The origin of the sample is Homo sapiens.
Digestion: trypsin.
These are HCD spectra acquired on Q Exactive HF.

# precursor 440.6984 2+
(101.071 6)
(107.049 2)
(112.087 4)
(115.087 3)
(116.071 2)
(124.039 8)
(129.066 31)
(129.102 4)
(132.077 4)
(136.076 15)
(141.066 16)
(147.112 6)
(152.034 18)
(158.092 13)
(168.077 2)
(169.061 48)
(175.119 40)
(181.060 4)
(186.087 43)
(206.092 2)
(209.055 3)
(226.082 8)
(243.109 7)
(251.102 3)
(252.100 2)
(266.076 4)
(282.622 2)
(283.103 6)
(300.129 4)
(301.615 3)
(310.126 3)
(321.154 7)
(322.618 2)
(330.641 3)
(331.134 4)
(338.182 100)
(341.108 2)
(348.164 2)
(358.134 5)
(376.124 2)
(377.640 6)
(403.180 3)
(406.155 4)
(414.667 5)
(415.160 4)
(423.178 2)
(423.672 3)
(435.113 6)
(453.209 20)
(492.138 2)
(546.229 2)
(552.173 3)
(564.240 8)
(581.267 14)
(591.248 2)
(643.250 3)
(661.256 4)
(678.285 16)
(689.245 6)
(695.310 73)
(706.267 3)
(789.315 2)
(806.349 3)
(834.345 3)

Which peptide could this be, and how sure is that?
GQNQDYR 0.99

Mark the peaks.
101.071 immonium Q, 112.087 immonium R-NH3, 136.076 immonium Y, 158.092 a2+, 168.077 b2-H2O+, 169.061 b2-NH3+, 175.119 y1+, 186.087 b2+, 243.109 QN internal, 282.622 y4-NH3++, 283.103 b3-NH3+, 300.129 b3+, 321.154 y2-NH3+, 338.182 y2+, 358.134 NQD internal, 403.180 y6-H2O++, 453.209 y3+, 564.240 y4-NH3+, 581.267 y4+, 678.285 y5-NH3+, 689.245 b6-NH3+, 695.310 y5+, 806.349 y6-NH3+

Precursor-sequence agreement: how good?
The theoretical m/z is 440.6990, which gives an error of -1.4 ppm.

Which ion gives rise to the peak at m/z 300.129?
That peak, m/z 300.129, is b3+: the first 3 residues (GQN), charge 1+.